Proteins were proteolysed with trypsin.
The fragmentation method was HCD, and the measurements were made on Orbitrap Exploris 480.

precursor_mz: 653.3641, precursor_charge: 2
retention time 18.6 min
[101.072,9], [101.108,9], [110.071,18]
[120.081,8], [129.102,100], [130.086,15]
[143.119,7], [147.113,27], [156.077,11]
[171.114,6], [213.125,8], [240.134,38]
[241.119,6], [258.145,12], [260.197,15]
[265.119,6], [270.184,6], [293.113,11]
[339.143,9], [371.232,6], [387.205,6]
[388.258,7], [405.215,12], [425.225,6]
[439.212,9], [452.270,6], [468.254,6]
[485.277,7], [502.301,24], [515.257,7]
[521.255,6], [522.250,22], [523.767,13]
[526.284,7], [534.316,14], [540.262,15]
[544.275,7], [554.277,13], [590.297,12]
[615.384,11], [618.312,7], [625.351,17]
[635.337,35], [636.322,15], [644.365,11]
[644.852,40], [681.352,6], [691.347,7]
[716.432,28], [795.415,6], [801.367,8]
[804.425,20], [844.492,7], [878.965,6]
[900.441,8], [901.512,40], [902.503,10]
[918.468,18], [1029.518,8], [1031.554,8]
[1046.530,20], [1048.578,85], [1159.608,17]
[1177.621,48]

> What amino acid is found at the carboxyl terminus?
Lysine, symbol K.

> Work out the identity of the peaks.
129.102 -> y1-H2O, 1048.578 -> y9, 1177.621 -> y10, 901.512 -> y8, 644.852 -> precursor-NH3 2+, 240.134 -> b2-H2O, 716.432 -> y6, 147.113 -> y1, 502.301 -> y4, 1046.530 -> b9, 804.425 -> b7, 918.468 -> b8, 1159.608 -> b10, 260.197 -> y2, 130.086 -> y1-NH3, 523.767 -> b9 2+, 258.145 -> b2, 405.215 -> b3, 590.297 -> b5, 615.384 -> y5, 644.365 -> precursor-H2O 2+, 101.072 -> Imm-Q, 101.108 -> a1, 120.081 -> Imm-F, 1031.554 -> y9-NH3, 691.347 -> b6, 485.277 -> y4-NH3, 515.257 -> b9-NH3 2+, 388.258 -> y3, 844.492 -> y7, 241.119 -> b2-NH3, 371.232 -> y3-NH3, 387.205 -> b3-H2O

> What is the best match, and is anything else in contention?
KEFGQTINQLK [secure]

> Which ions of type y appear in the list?
y1, y2, y3, y4, y5, y6, y7, y8, y9 and y10.

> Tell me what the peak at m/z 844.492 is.
What appears at m/z 844.492 is y7, namely the last 7 residues (QTINQLK), charge 1+.

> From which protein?
Phenylalanine--tRNA ligase alpha subunit (pheS, F0RFN1, Cellulophaga lytica), residues 62 to 72.